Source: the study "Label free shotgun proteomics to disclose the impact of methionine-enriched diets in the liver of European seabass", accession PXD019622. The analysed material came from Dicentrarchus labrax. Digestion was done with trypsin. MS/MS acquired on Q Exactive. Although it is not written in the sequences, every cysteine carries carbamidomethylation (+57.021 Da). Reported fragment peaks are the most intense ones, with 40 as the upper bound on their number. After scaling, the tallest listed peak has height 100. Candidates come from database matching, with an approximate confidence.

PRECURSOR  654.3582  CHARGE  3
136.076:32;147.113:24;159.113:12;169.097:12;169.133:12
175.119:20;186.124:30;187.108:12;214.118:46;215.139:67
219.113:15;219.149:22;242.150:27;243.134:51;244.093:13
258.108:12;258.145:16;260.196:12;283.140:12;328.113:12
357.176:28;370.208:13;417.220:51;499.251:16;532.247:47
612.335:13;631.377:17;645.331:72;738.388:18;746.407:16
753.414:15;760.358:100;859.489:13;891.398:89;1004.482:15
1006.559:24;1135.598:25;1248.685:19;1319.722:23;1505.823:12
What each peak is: 147.113 is y1; 260.196 is y2; 631.377 is y5; 746.407 is y6; 859.489 is y7; 1006.559 is y8; 1135.598 is y9; 1248.685 is y10; 1319.722 is y11; 1505.823 is y13; 753.414 is y13++; 243.134 is b2; 357.176 is b3; 215.139 is a2; 258.145 is int. SVA
ID: LENVSVALEFLDKENIK
How sure: almost certain, 99%
PTMs: none; Molecular formula: C88H145N21O29; Calculated mass: 1960.0517 Da; Mass error: +0.5 ppm; Backbone bonds with an ion: 12 of 16; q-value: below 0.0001; Neutral mass: 1960.053 Da
Likely also present: LQQELEDTLMDLDNQR, 3+, precursor 654.32. Ions: 175.119 is y1; 242.150 is b2; 370.208 is b3; 417.220 is y3; 499.251 is b4; 532.247 is y4; 612.335 is b5; 645.331 is y5; 760.358 is y6; 891.398 is y7; 1004.482 is y8